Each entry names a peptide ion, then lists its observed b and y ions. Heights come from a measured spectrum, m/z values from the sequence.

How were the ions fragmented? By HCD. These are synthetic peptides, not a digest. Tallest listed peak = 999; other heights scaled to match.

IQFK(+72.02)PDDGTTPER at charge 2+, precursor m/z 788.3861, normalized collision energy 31
175.119/419 y1
242.150/599 b2
304.162/69 y2
389.218/105 b3
401.211/144 b6^2
401.214/144 y3
494.223/232 y9^2
502.262/63 y4
589.334/46 b4
594.281/165 y10^2
660.331/167 y6
731.844/51 y12^2
775.358/227 y7
890.385/26 y8
987.438/999 y9
1074.510/46 b9
1187.554/93 y10
1334.622/335 y11

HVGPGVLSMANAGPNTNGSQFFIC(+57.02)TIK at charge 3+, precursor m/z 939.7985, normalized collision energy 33
147.113/303 y1
237.135/481 b2
260.197/184 y2
294.156/109 b3
361.245/193 y3
374.211/91 b8^2
448.230/56 b5
475.250/108 b10^2
521.275/999 y4
532.271/39 b11^2
547.299/378 b6
567.790/182 b12^2
634.359/510 y5
660.383/467 b7
747.415/334 b8
781.428/536 y6
813.901/190 y14^2
842.412/83 y15^2
878.455/257 b9
881.420/93 b19^2
928.496/531 y7
949.492/540 b10
1056.555/264 y8
1063.535/410 b11
1134.572/717 b12
1143.587/283 y9
1191.594/927 b13
1200.608/637 y10
1314.651/450 y11
1402.690/178 b15
1415.699/284 y12
1529.742/54 y13
1626.794/176 y14
1683.816/138 y15

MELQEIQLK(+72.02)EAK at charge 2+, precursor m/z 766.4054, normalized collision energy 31
147.113/120 y1
218.150/138 y2
261.090/999 b2
347.193/154 y3
374.174/210 b3
394.729/2 y6^2
451.271/10 y7^2
502.233/62 b4
547.309/352 y4
579.822/11 y9^2
593.313/5 b9^2
631.276/69 b5
636.364/18 y10^2
660.393/209 y5
744.360/12 b6
788.451/286 y6
872.418/14 b7
901.535/324 y7
985.502/16 b8
1030.578/446 y8
1158.636/302 y9
1185.618/3 b9
1271.721/165 y10
1385.698/3 b11
1400.763/27 y11